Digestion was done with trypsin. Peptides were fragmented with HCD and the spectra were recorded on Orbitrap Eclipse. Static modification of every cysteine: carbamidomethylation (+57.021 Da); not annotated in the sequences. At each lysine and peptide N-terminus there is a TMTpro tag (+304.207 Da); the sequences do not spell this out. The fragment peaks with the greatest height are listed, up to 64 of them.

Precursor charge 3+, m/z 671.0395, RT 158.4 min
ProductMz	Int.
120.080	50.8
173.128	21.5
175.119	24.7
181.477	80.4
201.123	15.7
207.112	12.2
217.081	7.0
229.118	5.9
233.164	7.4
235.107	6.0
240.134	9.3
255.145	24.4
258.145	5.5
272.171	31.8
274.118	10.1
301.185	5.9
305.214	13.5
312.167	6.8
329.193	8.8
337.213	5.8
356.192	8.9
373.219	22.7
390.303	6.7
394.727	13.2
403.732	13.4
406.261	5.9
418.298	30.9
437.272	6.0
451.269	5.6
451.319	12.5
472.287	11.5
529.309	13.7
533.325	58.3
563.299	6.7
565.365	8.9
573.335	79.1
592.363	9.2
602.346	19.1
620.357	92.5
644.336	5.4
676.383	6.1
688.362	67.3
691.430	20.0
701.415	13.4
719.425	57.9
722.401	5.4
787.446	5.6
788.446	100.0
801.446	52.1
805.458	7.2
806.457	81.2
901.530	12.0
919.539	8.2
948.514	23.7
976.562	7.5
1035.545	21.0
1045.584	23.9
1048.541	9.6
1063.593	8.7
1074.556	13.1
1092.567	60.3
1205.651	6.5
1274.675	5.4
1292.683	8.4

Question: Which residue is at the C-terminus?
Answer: R (arginine).

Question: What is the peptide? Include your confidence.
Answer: LDSVSIGSFLDTVTPR
Reliability: 0.99

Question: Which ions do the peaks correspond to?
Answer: 175.119 y1, 272.171 y2, 373.219 y3, 472.287 y4, 573.335 y5, 688.362 y6, 801.446 y7, 948.514 y8, 1035.545 y9, 1092.567 y10, 1205.651 y11, 1292.683 y12, 418.298 b1, 533.325 b2, 620.357 b3, 719.425 b4, 806.457 b5, 919.539 b6, 976.562 b7, 1063.593 b8, 255.145 y2-17, 356.192 y3-17, 1074.556 y10-18, 1274.675 y12-18, 602.346 b3-18, 701.415 b4-18, 788.446 b5-18, 901.530 b6-18, 1045.584 b8-18, 390.303 a1, 592.363 a3, 691.430 a4, 173.128 internal SI-28, 201.123 internal SI, 207.112 internal SF-28, 217.081 internal DT, 229.118 internal LD, 235.107 internal SF, 240.134 internal SIG-18, 258.145 internal SIG, 120.080 F immonium, 305.214 cleaved tag